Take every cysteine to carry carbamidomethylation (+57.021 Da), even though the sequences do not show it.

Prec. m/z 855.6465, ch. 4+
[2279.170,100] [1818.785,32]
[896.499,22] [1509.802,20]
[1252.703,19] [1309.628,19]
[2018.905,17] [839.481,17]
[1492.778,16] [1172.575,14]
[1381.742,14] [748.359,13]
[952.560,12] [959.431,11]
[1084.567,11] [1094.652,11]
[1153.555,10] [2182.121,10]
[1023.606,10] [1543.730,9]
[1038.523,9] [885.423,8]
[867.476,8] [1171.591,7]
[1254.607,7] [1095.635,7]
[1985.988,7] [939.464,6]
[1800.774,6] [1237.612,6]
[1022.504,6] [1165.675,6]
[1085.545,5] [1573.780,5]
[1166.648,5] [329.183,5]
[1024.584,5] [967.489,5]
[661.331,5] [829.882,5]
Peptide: DVPLHYELADTFTVCDAYHSSIHSSTSPNR
Probability: 0.99
Formula: C148H219N41O51S; Calculated mass: 3418.5524 Da; Error: +1.3 ppm; Bond coverage: 15 of 29; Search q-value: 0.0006; Precursor neutral mass: 3418.557 Da
Ion assignments: 661.331: y6 | 748.359: y7 | 829.882: y15++ | 885.423: y8 | 959.431: y17++ | 967.489: b8 | 1038.523: b9 | 1085.545: y10 | 1153.555: b10 | 1172.575: y11 | 1254.607: b11 | 1309.628: y12 | 1543.730: y14 | 1800.774: y16-H2O | 1818.785: y16 | 2018.905: y18

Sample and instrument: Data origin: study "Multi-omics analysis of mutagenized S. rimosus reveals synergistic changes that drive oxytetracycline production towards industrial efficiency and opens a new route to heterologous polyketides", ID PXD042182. Sample origin: Streptomyces rimosus subsp. rimosus. Experimental condition: material: cells. Proteins were digested with trypsin. Source instrument: Q Exactive HF. The peak lists were processed by MaxQuant, which moves fragments of known charge to their 1+ m/z.